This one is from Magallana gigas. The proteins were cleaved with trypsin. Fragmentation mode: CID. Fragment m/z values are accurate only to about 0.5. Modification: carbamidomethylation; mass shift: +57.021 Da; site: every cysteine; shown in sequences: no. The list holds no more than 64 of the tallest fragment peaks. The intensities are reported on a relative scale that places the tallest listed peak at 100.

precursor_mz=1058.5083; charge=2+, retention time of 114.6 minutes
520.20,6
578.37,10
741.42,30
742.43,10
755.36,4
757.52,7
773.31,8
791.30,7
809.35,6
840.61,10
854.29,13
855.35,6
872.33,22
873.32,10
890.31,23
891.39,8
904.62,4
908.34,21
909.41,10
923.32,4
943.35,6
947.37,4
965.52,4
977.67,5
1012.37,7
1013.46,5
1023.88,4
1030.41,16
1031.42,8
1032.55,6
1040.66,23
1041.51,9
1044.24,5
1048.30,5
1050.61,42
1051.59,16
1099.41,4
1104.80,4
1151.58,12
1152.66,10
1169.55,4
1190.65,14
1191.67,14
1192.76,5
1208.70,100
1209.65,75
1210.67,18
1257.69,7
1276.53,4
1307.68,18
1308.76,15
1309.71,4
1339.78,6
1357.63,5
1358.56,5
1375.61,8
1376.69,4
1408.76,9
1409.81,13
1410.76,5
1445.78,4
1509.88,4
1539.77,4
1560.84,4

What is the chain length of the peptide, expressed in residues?
20 residues long.

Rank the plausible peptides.
SSDDDSTTVGTPLVYGQVFK (99%)

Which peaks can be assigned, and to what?
1208.70 y11
1209.65 y11 13C
1050.61 y9
741.42 y6
890.31 b9-H2O
908.34 b9
1307.68 y12
1051.59 y9 13C
1308.76 y12 13C
1190.65 y11-H2O
1151.58 y10
578.37 y5
909.41 b9 13C
742.43 y6 13C
1152.66 y10 13C
840.61 y7
1408.76 y13
1375.61 b14
891.39 b9-H2O 13C
791.30 b8-H2O
520.20 b5
809.35 b8
1357.63 b14-H2O
1358.56 b14-H2O 13C
755.36 y14++
965.52 b10
1509.88 y14
1276.53 b13
947.37 b10-H2O
1376.69 b14 13C